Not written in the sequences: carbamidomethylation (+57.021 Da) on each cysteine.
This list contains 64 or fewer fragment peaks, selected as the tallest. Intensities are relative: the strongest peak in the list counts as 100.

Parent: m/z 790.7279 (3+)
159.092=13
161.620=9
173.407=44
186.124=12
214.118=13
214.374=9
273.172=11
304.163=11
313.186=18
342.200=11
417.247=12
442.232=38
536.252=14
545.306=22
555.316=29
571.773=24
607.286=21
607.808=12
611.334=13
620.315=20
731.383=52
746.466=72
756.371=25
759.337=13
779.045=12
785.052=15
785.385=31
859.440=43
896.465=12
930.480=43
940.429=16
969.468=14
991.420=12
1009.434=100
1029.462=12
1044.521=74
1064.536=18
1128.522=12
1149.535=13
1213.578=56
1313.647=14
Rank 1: ELADDREELAALNAQWQLER (99%)
Mods: none
Chemical formula: C101H160N30O36
Monoisotopic mass: 2369.1612 Da
Backbone bonds with an ion: 11 of 19
Protein: Chaperone protein ClpB (clpB, A0A0D8FVV8)
Residues: 435-454
Neutral mass: 2369.162 Da
Annotation:
W immonium: 159.092
y2: 304.163
y3: 417.247
b9 2+: 536.252
y4: 545.306
b10 2+: 571.773
b11 2+: 607.286
y5: 731.383
b14 2+: 756.371
prec-NH3 3+: 785.052
prec-NH3 3+ 13C: 785.385
y6: 859.440
y7: 930.480
y8: 1044.521
y18 2+: 1064.536
b11: 1213.578

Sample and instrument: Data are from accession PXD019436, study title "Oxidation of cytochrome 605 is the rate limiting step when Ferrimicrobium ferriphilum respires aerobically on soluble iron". Sample species: Ferrimicrobium acidiphilum DSM 19497. Experimental condition: strain: DSM 19497; material: cells. Proteins were digested with trypsin. Acquired on Orbitrap Fusion with HCD.